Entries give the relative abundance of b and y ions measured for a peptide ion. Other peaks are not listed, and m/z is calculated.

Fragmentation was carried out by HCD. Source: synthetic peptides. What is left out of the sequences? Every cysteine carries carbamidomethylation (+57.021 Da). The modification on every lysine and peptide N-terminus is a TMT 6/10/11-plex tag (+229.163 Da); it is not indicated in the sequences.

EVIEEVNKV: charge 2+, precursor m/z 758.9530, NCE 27
359.213	43 = b1+
458.281	36 = b2+
475.344	7 = y2+
571.365	36 = b3+
589.387	21 = y3+
688.456	21 = y4+
700.408	100 = b4+
817.498	21 = y5+
829.450	29 = b5+
946.541	29 = y6+
1059.625	29 = y7+
1158.693	21 = y8+

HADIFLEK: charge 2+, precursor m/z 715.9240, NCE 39
367.229	48 = b1+
376.276	57 = y1+
438.266	18 = b2+
505.318	28 = y2+
553.293	100 = b3+
618.402	22 = y3+
666.377	24 = b4+
765.471	25 = y4+
813.446	20 = b5+
878.555	21 = y5+
926.530	8 = b6+
993.582	9 = y6+
1055.572	5 = b7+
1064.619	13 = y7+

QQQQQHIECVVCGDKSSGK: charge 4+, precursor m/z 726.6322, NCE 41
358.229	23 = b1+
376.276	15 = y1+
433.297	10 = y2+
482.813	60 = y5++
486.287	36 = b2+
504.265	65 = b6++
520.329	13 = y3+
560.807	12 = b7++
568.837	18 = y7++
607.361	21 = y4+
614.346	42 = b3+
625.328	27 = b8++
648.853	38 = y8++
698.387	44 = y9++
705.343	16 = b9++
742.405	61 = b4+
747.921	18 = y10++
827.936	30 = y11++
870.463	100 = b5+
892.458	46 = y12++
949.000	23 = y13++
964.619	5 = y5+
1007.522	8 = b6+
1136.668	6 = y7+
1296.698	7 = y8+

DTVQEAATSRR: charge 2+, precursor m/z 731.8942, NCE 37
175.119	100 = y1+
331.220	5 = y2+
345.197	25 = b1+
418.252	4 = y3+
446.245	17 = b2+
545.313	15 = b3+
559.799	36 = y10++
644.838	25 = b10++
661.374	11 = y6+
673.372	17 = b4+
790.417	3 = y7+
802.414	27 = b5+
873.452	17 = b6+
918.475	9 = y8+
944.489	25 = b7+
1017.544	4 = y9+
1045.536	12 = b8+
1118.591	10 = y10+
1132.568	8 = b9+
1288.669	46 = b10+

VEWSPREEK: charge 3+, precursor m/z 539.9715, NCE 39
329.239	14 = b1+
376.276	14 = y1+
444.261	10 = y5++
458.281	34 = b2+
492.777	7 = b6++
505.318	14 = y2+
580.817	34 = y7++
621.819	7 = b8++
634.361	21 = y3+
644.361	14 = b3+
645.338	14 = y8++
731.393	100 = b4+

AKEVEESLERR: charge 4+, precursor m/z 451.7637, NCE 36
166.114	65 = y2++
175.119	68 = y1+
287.177	9 = y4++
301.207	7 = b1+
329.736	17 = b2++
330.693	63 = y5++
394.258	94 = b3++
395.214	33 = y6++
443.792	73 = b4++
459.736	8 = y7++
460.263	9 = y3+
501.949	6 = y10+++
508.313	100 = b5++
509.270	18 = y8++
543.979	29 = b10+++
572.834	73 = b6++
573.347	41 = y4+
573.791	4 = y9++
616.350	41 = b7++
660.379	12 = y5+
672.892	9 = b8++
737.414	24 = b9++
789.421	7 = y6+
918.464	7 = y7+

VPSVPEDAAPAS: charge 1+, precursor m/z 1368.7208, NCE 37
177.087	1 = y2+
274.140	10 = y3+
329.239	100 = b1+
345.177	3 = y4+
426.291	7 = b2+
513.323	57 = b3+
612.392	34 = b4+
757.336	3 = y8+
838.487	3 = b6+
953.514	29 = b7+
1024.551	11 = b8+
1095.588	5 = b9+

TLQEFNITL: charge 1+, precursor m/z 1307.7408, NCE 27
331.218	10 = b1+
444.302	16 = b2+
572.361	27 = b3+
701.403	49 = b4+
848.472	43 = b5+
864.446	2 = y7+
962.514	76 = b6+
977.530	2 = y8+
1075.599	100 = b7+
1176.646	43 = b8+

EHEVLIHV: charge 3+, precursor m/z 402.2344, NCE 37
118.086	7 = y1+
248.639	35 = b2++
255.145	80 = y2+
313.161	100 = b3++
359.213	93 = b1+
362.695	62 = b4++
368.229	9 = y3+
419.237	6 = b5++
481.313	6 = y4+
496.272	70 = b2+
580.382	2 = y5+
625.314	54 = b3+
724.383	31 = b4+
837.467	16 = b5+
950.551	1 = b6+

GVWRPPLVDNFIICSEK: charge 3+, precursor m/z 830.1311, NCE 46
287.192	51 = b1+
364.724	5 = b4++
376.276	67 = y1+
386.260	80 = b2+
505.318	21 = y2+
518.319	8 = b7++
567.853	14 = b8++
572.339	36 = b3+
592.350	37 = y3+
625.366	100 = b9++
682.388	48 = b10++
728.440	18 = b4+
752.381	34 = y4+
755.922	13 = b11++
865.465	25 = y5+
978.549	5 = y6+
1249.725	22 = b9+

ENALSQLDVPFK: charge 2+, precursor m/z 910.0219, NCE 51
359.213	68 = b1+
376.276	30 = y1+
473.256	100 = b2+
523.344	11 = y2+
544.293	67 = b3+
620.397	18 = y3+
657.377	23 = b4+
719.465	2 = y4+
744.409	12 = b5+
872.468	4 = b6+
1100.578	2 = b8+

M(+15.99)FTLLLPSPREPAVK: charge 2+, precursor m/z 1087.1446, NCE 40
376.276	42 = y1+
377.206	13 = b1+
475.344	14 = y2+
513.319	6 = y7++
524.274	6 = b2+
546.381	2 = y3+
605.361	13 = y9++
625.322	9 = b3+
643.434	53 = y4+
661.903	5 = y10++
738.406	10 = b4+
772.477	9 = y5+
774.987	19 = y12++
825.511	4 = y13++
851.490	13 = b5+
899.045	7 = y14++
964.574	4 = b6+
1025.630	18 = y7+
1112.662	7 = y8+
1209.715	100 = y9+
1322.799	28 = y10+
1435.883	21 = y11+
1548.968	15 = y12+
1650.015	9 = y13+
1797.084	6 = y14+

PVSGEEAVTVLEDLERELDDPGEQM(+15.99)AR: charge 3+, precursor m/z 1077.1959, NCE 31
804.367	64 = y7+
837.891	4 = y14++
919.394	14 = y8+
1156.097	36 = b19++
1213.610	100 = b20++

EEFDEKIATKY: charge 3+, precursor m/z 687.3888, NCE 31
359.213	15 = b1+
488.255	18 = b2+
539.339	10 = y2+
591.387	31 = y6++
618.829	23 = b6++
635.324	8 = b3+
640.387	17 = y3+
655.908	100 = y7++
675.371	18 = b7++
710.890	18 = b8++
750.351	95 = b4+
761.414	9 = b9++
786.956	15 = y9++
824.508	13 = y5+
851.477	9 = y10++
879.393	16 = b5+